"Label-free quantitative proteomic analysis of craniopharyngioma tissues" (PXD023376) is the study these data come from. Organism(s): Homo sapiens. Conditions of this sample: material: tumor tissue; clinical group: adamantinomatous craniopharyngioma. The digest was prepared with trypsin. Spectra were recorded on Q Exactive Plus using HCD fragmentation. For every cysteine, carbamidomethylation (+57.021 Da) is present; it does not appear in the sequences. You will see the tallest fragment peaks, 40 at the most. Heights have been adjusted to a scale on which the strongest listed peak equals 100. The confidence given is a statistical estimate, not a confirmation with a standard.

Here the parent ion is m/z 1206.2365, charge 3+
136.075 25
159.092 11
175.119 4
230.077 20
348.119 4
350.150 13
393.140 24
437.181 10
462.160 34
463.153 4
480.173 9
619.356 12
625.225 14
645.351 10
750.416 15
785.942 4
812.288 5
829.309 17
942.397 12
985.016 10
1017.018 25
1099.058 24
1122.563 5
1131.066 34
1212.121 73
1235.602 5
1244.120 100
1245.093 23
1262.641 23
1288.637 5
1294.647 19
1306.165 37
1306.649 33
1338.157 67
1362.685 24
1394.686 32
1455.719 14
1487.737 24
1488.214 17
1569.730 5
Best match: NDYSYWLSTPEPMPM[Oxidation]SMAPITGENIRPFISR (tentative); else NDYSYWLSTPEPMPMSM[Oxidation]APITGENIRPFISR (tentative)
Localization is not certain.
Protein: Collagen alpha-1(IV) chain (COL4A1, P02462)
Location: 1517-1547
Organism: Homo sapiens
Neutral mass: 3615.688 Da
Annotation, taking the likeliest candidate: 175.119 -> y1 | 619.356 -> y5 | 645.351 -> y11^2 | 750.416 -> y13^2 | 785.942 -> y14^2 | 1017.018 -> y18^2 | 1131.066 -> y20^2 | 1244.120 -> y22^2 | 1294.647 -> y23^2 | 1338.157 -> y24^2 | 1394.686 -> y25^2 | 1487.737 -> y26^2 | 230.077 -> b2 | 393.140 -> b3 | 480.173 -> b4 | 829.309 -> b6 | 942.397 -> b7 | 985.016 -> y18-CH4SO^2 | 1122.563 -> y20-NH3^2 | 1212.121 -> y22-CH4SO^2 | 1235.602 -> y22-NH3^2 | 1262.641 -> y23-CH4SO^2 | 462.160 -> b4-H2O | 625.225 -> b5-H2O | 812.288 -> b6-NH3 | 350.150 -> internal YW | 437.181 -> internal SYW | 136.075 -> imm(Y) | 159.092 -> imm(W)